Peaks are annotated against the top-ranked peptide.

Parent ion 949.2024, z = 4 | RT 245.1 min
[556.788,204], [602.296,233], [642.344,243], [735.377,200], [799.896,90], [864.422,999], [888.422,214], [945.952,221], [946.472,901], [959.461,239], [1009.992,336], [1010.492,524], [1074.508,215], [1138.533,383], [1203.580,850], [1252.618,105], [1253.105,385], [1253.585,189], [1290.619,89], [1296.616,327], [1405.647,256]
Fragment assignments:
b(14)++: 864.422
y(12): 1203.580
b(16)++ M+1: 1010.492
b(18)++: 1138.533
b(16)++: 1009.992
y(14): 1405.647
y(7): 642.344
y(10): 959.461
y(12)++: 602.296
b(15)++: 945.952
b(17)++: 1074.508
y(9): 888.422
b(9)++: 556.788
b(12)++: 735.377
b(20)++: 1252.618
b(13)++: 799.896
y(13): 1290.619
Top hit: RADDRAWQLPLFEEYQEQLDSPFADMGNIGGPK
Conf.: 0.90
Modifications: none
Elemental formula: C168H249N45O54S
Calculated mass: 3792.7842 Da
Precursor error: -1.0 ppm
Bonds covered: 14 of 32
Protein match: Probable cytosol aminopeptidase (pepA, Q88P73)
Location: 409-441
Neutral mass: 3792.780 Da
Residues the ladder does not order: R1-L9, P10-F12, P22-F23, D25-M26, G27-K33

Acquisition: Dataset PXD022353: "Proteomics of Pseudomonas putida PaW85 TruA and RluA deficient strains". Source organism: Pseudomonas putida KT2440. The sample: strain: PaW85 (KT2440 isogenic); material: whole cells; genotype: truA deletion; medium: M9 glucose + casamino acids; time: mid-log phase. The protease here was trypsin. Note that the instrument was LTQ Orbitrap XL.